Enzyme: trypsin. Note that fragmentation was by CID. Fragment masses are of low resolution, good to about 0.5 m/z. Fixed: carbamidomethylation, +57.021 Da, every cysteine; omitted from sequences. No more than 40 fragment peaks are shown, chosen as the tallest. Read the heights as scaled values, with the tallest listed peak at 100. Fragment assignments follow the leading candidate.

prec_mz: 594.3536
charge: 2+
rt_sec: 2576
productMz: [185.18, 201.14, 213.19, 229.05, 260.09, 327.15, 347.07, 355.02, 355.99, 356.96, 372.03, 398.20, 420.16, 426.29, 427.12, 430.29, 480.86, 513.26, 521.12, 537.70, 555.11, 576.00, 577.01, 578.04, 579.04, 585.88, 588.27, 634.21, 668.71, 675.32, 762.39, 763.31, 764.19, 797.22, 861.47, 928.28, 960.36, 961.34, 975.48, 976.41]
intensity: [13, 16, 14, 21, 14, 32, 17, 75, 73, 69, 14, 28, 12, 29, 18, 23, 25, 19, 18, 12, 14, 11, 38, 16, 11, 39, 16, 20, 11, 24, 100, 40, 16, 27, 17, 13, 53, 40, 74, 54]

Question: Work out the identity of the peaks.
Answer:
260.09  y2
430.29  y4
588.27  y6
675.32  y7
762.39  y8
861.47  y9
975.48  y10
537.70  y11²⁺
213.19  b2
327.15  b3
426.29  b4
513.26  b5
185.18  a2
398.20  a4
763.31  y8 iso1
976.41  y10 iso1

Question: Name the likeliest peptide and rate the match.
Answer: IVNVSSSAGLLK (0.99)

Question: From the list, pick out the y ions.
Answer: y2, y4, y6, y7, y8, y9, y10 and y11.

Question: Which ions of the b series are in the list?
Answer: b2, b3, b4 and b5.

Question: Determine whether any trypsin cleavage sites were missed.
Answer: The peptide contains none.